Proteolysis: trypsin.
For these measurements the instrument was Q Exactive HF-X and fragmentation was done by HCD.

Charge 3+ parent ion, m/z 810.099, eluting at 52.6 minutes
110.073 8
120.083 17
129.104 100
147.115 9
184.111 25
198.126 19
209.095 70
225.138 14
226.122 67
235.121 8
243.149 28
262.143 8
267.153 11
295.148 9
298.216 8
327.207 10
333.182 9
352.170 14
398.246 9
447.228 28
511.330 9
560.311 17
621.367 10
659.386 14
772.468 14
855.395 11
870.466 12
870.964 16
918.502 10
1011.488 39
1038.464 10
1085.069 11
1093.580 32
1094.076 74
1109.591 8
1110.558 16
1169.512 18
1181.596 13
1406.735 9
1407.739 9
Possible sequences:
#1 NKPTFTPHVDTGDFVIVINADK 0.90
Theoretical neutral mass: 2427.2434 Da
Matched intensity: 62%
Backbone bonds with an ion: 10 of 21
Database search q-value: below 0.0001
Protein: Large ribosomal subunit protein uL13 (rplM, A0A2R7ZU51)
Neutral mass: 2427.275 Da
Order taken from the database: N1-K2, P3-T6, P7-V9, D10-V15
Fragment annotation:
110.073 8 immonium H
120.083 17 immonium F
129.104 100 y1-18
147.115 9 y1
184.111 25 unassigned
198.126 19 unassigned
209.095 70 unassigned
225.138 14 b2-18
226.122 67 b2-17
235.121 8 unassigned
243.149 28 b2
262.143 8 y2
267.153 11 unassigned
295.148 9 unassigned
298.216 8 unassigned
327.207 10 KPT internal
333.182 9 y3
352.170 14 unassigned
398.246 9 VINA internal
447.228 28 y4
511.330 9 unassigned
560.311 17 y5
621.367 10 unassigned
659.386 14 y6
772.468 14 y7
855.395 11 unassigned
870.466 12 y16(2+)
870.964 16 y16(2+)+i
918.502 10 unassigned
1011.488 39 unassigned
1038.464 10 unassigned
1085.069 11 y20-17(2+)
1093.580 32 y20(2+)
1094.076 74 y20(2+)+i
1109.591 8 unassigned
1110.558 16 unassigned
1169.512 18 unassigned
1181.596 13 unassigned
1406.735 9 y13
1407.739 9 y13+i
Further peaks fit a co-eluting peptide: LLAAAAVGVTSDTFER (2+), giving b3 298.22, b6 511.33, y7 855.40, y9 1011.49, y10 1110.56, y11 1181.60